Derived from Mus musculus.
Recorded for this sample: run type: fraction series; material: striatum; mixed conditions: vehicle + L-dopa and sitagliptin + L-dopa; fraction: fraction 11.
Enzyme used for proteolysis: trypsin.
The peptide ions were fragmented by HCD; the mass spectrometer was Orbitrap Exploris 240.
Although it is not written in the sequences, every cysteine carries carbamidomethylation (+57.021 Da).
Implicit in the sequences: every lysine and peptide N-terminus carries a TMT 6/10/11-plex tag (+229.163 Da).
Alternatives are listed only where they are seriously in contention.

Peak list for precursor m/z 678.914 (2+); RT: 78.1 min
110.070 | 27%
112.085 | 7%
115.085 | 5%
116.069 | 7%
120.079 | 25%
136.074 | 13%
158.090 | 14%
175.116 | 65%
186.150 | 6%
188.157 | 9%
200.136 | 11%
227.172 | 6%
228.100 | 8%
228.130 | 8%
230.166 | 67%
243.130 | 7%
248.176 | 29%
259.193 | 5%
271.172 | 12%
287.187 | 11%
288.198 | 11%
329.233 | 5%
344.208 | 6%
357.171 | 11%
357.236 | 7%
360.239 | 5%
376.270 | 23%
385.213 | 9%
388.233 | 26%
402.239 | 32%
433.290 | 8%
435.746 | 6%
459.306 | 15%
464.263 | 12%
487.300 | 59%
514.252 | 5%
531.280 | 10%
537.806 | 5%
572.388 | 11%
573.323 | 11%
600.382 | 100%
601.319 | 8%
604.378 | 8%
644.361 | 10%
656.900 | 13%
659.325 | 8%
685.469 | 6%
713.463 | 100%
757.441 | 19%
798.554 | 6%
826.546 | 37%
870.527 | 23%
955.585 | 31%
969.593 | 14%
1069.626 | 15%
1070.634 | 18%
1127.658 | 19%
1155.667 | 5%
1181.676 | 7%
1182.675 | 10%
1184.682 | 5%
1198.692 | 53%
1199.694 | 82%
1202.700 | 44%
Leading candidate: GTVILLENLR
Assignment confidence: 99%
Next best: none
Chemical formula: C58[13C]4H110N15[15N]O17
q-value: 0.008
Protein: Phosphoglycerate kinase 1 (Pgk1, P09411)
Residues: 114-123
Taxon: Mus musculus
Neutral mass: 1355.813 Da
Termini: one end was not made by the enzyme
Matched peaks:
m/z 112.085: immonium R-NH3
m/z 158.090: y1-NH3+
m/z 175.116: y1+
m/z 200.136: NL-CO internal
m/z 227.172: IL internal
m/z 228.130: NL internal
m/z 230.166: tag ion
m/z 243.130: LE internal
m/z 259.193: a1+
m/z 271.172: y2-NH3+
m/z 287.187: b1+
m/z 288.198: y2+
m/z 357.171: LEN internal
m/z 360.239: a2+
m/z 385.213: y3-NH3+
m/z 388.233: b2+
m/z 402.239: y3+
m/z 459.306: a3+
m/z 487.300: b3+
m/z 514.252: y4-NH3+
m/z 531.280: y4+
m/z 572.388: a4+
m/z 600.382: b4+
m/z 644.361: y5+
m/z 685.469: a5+
m/z 713.463: b5+
m/z 757.441: y6+
m/z 798.554: a6+
m/z 826.546: b6+
m/z 870.527: y7+
m/z 955.585: b7+
m/z 969.593: y8+
m/z 1069.626: b8+
m/z 1070.634: y9+